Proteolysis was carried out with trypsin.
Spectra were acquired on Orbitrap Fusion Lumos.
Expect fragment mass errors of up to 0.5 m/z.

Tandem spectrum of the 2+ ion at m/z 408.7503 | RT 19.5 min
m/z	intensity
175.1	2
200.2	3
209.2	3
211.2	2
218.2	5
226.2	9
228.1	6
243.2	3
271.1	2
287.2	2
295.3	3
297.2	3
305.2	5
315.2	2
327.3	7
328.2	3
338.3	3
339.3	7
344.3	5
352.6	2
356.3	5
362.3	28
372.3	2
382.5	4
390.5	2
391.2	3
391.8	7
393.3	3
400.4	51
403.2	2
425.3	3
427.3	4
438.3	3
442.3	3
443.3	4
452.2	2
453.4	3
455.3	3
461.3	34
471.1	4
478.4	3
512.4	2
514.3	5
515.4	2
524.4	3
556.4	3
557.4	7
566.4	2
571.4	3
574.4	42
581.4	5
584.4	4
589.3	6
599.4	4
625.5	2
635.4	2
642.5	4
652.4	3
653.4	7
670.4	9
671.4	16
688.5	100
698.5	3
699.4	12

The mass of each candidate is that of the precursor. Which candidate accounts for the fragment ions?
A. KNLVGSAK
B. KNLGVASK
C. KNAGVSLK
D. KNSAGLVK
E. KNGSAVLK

Option A.

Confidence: high, 99%
Fragment assignments: y2 218.2 | y3 305.2 | y4 362.3 | y5 461.3 | y6 574.4 | y7 688.5 | b2 243.2 | b3 356.3 | b4 455.3 | b5 512.4 | b6 599.4 | b7 670.4 | y2-H2O 200.2 | y3-H2O 287.2 | y4-H2O 344.3 | y5-H2O 443.3 | y6-H2O 556.4 | y6-NH3 557.4 | y7-NH3 671.4 | b2-NH3 226.2 | b3-H2O 338.3 | b3-NH3 339.3 | b4-NH3 438.3 | b6-H2O 581.4 | b7-H2O 652.4 | b7-NH3 653.4